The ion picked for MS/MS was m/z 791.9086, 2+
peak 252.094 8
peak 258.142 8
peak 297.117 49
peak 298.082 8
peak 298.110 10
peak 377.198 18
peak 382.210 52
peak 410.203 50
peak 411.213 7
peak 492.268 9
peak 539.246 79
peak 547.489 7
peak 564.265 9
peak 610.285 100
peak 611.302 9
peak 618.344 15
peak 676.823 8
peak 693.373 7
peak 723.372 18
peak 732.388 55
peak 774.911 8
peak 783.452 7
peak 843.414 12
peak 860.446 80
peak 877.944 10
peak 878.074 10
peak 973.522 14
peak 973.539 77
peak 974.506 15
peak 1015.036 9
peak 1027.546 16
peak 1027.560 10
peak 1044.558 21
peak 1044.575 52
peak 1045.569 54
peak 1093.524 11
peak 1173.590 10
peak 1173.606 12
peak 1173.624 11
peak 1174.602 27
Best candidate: (pyro)-QANLEALQNQLTEK 0.99
Modifications: cyclisation to pyroglutamate on the N-terminus; Chemical formula: C67H111N19O25; Monoisotopic mass: 1581.7999 Da; Error: +1.8 ppm; Protein match: Chromosome partition protein Smc (NEF87_004941, A0ABY6HYP9)
Peak labels: y3 = 377.198 | y5 = 618.344 | y6 = 732.388 | y7 = 860.446 | y8 = 973.539 | y9 = 1044.575 | y10 = 1173.606 | b3 = 297.117 | b4 = 410.203 | b5 = 539.246 | b6 = 610.285 | b7 = 723.372 | b10 = 1093.524 | y2-H2O = 258.142 | y7-NH3 = 843.414 | y9-NH3 = 1027.546 | a4 = 382.210 | y9 iso1 = 1045.569

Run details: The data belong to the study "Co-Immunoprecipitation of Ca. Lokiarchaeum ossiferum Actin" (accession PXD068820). The sample was taken from Candidatus Lokiarchaeum ossiferum. Sample conditions: material: formaldehyde-crosslinked cell lysate; treatment: anti-Lokiactin antibody pull-down; extract: immunoprecipitation, on-bead digest. Digestion was done with trypsin. The instrument used was timsTOF HT.